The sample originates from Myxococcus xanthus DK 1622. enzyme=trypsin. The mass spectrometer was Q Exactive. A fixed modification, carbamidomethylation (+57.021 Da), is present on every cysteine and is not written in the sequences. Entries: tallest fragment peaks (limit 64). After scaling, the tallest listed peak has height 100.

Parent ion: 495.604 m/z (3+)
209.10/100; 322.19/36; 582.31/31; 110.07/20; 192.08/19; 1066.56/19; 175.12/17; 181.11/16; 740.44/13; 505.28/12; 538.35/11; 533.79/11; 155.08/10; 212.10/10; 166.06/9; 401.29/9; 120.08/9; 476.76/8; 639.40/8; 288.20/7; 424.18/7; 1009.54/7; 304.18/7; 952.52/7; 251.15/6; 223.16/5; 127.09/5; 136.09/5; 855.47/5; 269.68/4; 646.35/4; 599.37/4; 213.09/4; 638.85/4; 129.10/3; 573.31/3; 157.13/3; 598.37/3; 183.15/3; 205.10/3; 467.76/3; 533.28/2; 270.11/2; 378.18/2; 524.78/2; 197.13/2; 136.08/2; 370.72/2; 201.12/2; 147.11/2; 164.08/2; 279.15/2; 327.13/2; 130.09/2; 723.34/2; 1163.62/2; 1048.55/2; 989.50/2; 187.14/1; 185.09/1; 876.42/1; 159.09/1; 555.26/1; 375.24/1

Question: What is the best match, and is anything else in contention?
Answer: {"AHLPGGPDTTHLLR": "very high"}

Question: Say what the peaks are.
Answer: [(175.12, "y(1)"), (288.20, "y(2)"), (401.29, "y(3)"), (538.35, "y(4)"), (269.68, "y(4)++"), (639.40, "y(5)"), (740.44, "y(6)"), (370.72, "y(6)++"), (855.47, "y(7)"), (952.52, "y(8)"), (476.76, "y(8)++"), (1009.54, "y(9)"), (505.28, "y(9)++"), (1066.56, "y(10)"), (533.79, "y(10)++"), (1163.62, "y(11)"), (582.31, "y(11)++"), (638.85, "y(12)++"), (209.10, "b(2)"), (322.19, "b(3)"), (533.28, "b(6)"), (467.76, "y(8)-H2O++"), (1048.55, "y(10)-H2O"), (524.78, "y(10)-H2O++"), (573.31, "y(11)-H2O++"), (304.18, "b(3)-H2O"), (181.11, "a(2)"), (127.09, "int(PG-CO)"), (155.08, "int(PG)"), (185.09, "int(PD-CO)"), (212.10, "int(PGG)"), (213.09, "int(PD)"), (223.16, "int(HL-CO)"), (251.15, "int(HL)"), (270.11, "int(GPD)"), (327.13, "int(GGPD)"), (424.18, "int(PGGPD)"), (110.07, "H immonium")]

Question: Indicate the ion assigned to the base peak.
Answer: m/z: 209.10 | Ion: b(2) | Description: the first 2 residues (AH), charge 1+

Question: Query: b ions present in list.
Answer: b2, b3 and b6.